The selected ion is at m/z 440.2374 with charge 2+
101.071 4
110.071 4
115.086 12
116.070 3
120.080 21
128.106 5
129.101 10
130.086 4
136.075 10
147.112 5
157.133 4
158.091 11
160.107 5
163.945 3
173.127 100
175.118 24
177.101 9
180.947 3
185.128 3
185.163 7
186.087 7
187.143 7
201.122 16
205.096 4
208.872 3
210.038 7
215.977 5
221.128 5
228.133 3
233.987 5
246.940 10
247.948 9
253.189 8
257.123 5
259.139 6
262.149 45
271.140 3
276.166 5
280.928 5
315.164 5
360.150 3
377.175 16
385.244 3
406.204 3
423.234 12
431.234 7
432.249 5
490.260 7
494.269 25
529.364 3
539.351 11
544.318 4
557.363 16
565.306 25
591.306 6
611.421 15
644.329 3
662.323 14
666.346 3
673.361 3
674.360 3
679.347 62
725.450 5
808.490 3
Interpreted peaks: 120.080 is immonium F; 158.091 is y(1)-17; 173.127 is a(2); 175.118 is y(1); 186.087 is internal-NA; 201.122 is b(2); 228.133 is internal-LN; 257.123 is internal-NAA; 259.139 is y(2)-17; 276.166 is y(2); 315.164 is b(3); 406.204 is y(3)-17; 423.234 is y(3); 431.234 is precursor-18^2; 494.269 is y(4); 565.306 is y(5); 662.323 is y(6)-17; 679.347 is y(6)
Suggested sequence: SLNAAFTR, high, 99%
Mods: none; Calculated monoisotopic mass: 878.4610 Da; Mass error: -0.9 ppm; Bonds covered: 6 of 7; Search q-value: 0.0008; Neutral mass: 878.460 Da; Stretches of unproven order: S1-L2

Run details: The enzyme used for digestion was trypsin. For these measurements the instrument was Q Exactive HF-X.